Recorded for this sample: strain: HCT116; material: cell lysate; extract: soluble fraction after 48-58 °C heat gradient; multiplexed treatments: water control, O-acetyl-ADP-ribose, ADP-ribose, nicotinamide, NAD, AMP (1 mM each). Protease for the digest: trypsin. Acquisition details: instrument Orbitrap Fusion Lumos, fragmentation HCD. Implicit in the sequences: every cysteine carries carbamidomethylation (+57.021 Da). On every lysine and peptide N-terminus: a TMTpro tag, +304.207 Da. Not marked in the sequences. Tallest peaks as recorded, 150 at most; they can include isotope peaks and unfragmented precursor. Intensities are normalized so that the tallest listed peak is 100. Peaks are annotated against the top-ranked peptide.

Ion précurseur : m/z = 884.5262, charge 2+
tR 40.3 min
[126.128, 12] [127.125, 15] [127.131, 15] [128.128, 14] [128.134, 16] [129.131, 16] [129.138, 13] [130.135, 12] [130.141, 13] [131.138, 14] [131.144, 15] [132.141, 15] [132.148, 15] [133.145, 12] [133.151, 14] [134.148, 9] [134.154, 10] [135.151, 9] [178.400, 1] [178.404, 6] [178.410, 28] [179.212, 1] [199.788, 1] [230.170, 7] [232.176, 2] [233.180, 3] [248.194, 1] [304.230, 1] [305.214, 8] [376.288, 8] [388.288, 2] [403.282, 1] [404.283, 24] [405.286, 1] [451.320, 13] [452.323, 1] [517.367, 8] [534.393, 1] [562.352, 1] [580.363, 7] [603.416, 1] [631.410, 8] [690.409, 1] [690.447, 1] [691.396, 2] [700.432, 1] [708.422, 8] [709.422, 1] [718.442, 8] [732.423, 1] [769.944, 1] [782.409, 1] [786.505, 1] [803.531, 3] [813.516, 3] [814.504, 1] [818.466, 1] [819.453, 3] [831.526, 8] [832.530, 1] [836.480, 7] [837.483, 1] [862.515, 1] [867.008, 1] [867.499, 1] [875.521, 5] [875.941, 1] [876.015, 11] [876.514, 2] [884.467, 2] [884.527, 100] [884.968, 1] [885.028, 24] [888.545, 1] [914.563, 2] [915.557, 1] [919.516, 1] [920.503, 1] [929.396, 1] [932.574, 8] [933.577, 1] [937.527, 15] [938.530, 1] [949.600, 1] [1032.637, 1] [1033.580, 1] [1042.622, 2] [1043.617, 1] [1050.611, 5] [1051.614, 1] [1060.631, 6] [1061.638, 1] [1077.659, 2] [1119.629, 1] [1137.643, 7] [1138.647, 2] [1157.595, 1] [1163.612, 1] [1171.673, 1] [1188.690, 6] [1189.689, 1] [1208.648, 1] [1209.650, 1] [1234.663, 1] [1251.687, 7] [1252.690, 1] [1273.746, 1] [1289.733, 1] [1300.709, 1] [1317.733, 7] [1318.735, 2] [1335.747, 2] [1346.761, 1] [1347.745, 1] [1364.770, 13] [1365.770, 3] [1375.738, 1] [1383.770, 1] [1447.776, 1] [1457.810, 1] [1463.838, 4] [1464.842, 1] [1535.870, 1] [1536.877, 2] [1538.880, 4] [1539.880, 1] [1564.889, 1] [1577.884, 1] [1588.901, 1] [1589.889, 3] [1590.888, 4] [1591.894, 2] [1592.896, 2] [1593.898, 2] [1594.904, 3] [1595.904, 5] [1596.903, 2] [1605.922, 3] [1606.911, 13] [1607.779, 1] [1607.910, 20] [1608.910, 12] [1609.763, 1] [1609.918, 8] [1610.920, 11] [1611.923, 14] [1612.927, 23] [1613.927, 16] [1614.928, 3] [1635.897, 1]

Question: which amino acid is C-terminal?
K (lysine).

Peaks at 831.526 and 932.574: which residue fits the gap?
The step is 101.048; threonine (T) has residue mass 101.048 and matches it.

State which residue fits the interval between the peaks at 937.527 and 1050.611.
The gap is 113.084, which matches leucine or isoleucine (L/I), residue mass 113.084.

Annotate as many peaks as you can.
y1 +K (451.32), y2 +E (580.36), y3 +Q (708.42), y4 +Q (836.48), y5 +T (937.53), y6 +L (1050.61), y7 +S (1137.64), y8 +N (1251.69), y9 +L (1364.77), b1 +V (404.28), b2 +L (517.37), b3 +N (631.41), b4 +S (718.44), b5 +L (831.53), b6 +T (932.57), b7 +Q (1060.63), b8 +Q (1188.69), b9 +E (1317.73), y2-H2O (562.35), y3-H2O (690.41), y3-NH3 (691.40), y4-H2O (818.47), y4-NH3 (819.45), y5-H2O (919.52), y5-NH3 (920.50), y6-NH3 (1033.58), y7-H2O (1119.63), y8-NH3 (1234.66), y9-H2O (1346.76), y9-NH3 (1347.75), b4-H2O (700.43), b5-H2O (813.52), b5-NH3 (814.50), b6-H2O (914.56), b7-H2O (1042.62), b8-NH3 (1171.67), b9-NH3 (1300.71), a1 (376.29), a3 (603.42), a4 (690.45), a5 (803.53), a7 (1032.64), a9 (1289.73), precursor-H2O++ (875.52), precursor-NH3++ (876.02), precursor++ (884.53), cleaved tag (305.21), tag reporter (126.13), tag reporter (127.13), tag reporter (127.13), tag reporter (128.13), tag reporter (128.13), tag reporter (129.13), tag reporter (129.14), tag reporter (130.14), tag reporter (130.14), tag reporter (131.14), tag reporter (131.14), tag reporter (132.14), tag reporter (132.15), tag reporter (133.15), tag reporter (133.15), tag reporter (134.15), tag reporter (134.15), tag reporter (135.15), b1 M+1 (405.29), y1 M+1 (452.32), y3 M+1 (709.42), b5 M+1 (832.53), y4 M+1 (837.48), precursor-NH3++ M+1 (876.51), precursor++ M+1 (885.03), b6 M+1 (933.58), y5 M+1 (938.53), b7-H2O M+1 (1043.62), y6 M+1 (1051.61), b7 M+1 (1061.64), y7 M+1 (1138.65), b8 M+1 (1189.69), y8 M+1 (1252.69), b9 M+1 (1318.74), y9 M+1 (1365.77)

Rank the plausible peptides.
VLNSLTQQEK
Est. probability: 0.99

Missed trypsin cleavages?
It has none.